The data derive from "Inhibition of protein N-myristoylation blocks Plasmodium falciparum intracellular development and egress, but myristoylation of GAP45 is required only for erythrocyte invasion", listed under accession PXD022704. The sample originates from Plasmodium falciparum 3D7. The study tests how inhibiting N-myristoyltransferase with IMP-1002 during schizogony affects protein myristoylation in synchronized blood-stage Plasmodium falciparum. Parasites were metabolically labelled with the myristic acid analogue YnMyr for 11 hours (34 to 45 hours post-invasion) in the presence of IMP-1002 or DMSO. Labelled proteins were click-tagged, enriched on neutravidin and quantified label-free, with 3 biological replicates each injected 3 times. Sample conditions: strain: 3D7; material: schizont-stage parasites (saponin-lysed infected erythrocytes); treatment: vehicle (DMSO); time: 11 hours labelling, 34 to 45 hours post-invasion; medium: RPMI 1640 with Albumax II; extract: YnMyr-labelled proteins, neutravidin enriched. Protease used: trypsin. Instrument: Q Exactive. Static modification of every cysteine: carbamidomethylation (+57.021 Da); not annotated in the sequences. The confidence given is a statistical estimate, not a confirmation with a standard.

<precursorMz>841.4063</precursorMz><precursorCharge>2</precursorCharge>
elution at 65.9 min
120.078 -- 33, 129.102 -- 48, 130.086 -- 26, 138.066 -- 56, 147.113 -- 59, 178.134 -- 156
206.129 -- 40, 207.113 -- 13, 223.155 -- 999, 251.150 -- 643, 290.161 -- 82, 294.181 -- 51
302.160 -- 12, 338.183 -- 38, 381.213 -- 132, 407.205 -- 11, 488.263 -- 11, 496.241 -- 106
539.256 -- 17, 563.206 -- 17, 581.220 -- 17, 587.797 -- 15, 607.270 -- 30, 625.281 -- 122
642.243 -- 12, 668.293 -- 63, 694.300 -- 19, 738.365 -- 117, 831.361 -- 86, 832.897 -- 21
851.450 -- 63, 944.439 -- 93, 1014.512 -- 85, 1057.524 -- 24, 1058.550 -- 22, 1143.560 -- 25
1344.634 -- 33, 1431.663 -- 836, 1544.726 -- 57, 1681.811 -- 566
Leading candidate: HISSNEYIIEDSFK (prob. 99%)
PTMs: none
Molecular formula: C75H112N18O26
Precursor mass error: -0.9 ppm
Explained intensity: 89%
Bond coverage: 11 of 13
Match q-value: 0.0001
Species: Plasmodium falciparum
Measured neutral mass: 1680.798 Da
Peak assignments:
120.078 -- 33 = imm F, 129.102 -- 48 = y1-H2O, 130.086 -- 26 = y1-NH3, 138.066 -- 56 = n/a, 147.113 -- 59 = y1, 178.134 -- 156 = n/a
206.129 -- 40 = n/a, 207.113 -- 13 = n/a, 223.155 -- 999 = a2, 251.150 -- 643 = b2, 290.161 -- 82 = n/a, 294.181 -- 51 = y2
302.160 -- 12 = n/a, 338.183 -- 38 = b3, 381.213 -- 132 = y3, 407.205 -- 11 = b4-H2O, 488.263 -- 11 = n/a, 496.241 -- 106 = y4
539.256 -- 17 = b5, 563.206 -- 17 = n/a, 581.220 -- 17 = n/a, 587.797 -- 15 = n/a, 607.270 -- 30 = y5-H2O, 625.281 -- 122 = y5
642.243 -- 12 = n/a, 668.293 -- 63 = b6, 694.300 -- 19 = n/a, 738.365 -- 117 = y6, 831.361 -- 86 = b7, 832.897 -- 21 = precursor-NH3++
851.450 -- 63 = y7, 944.439 -- 93 = b8, 1014.512 -- 85 = y8, 1057.524 -- 24 = b9, 1058.550 -- 22 = n/a, 1143.560 -- 25 = y9
1344.634 -- 33 = y11, 1431.663 -- 836 = y12, 1544.726 -- 57 = n/a, 1681.811 -- 566 = precursor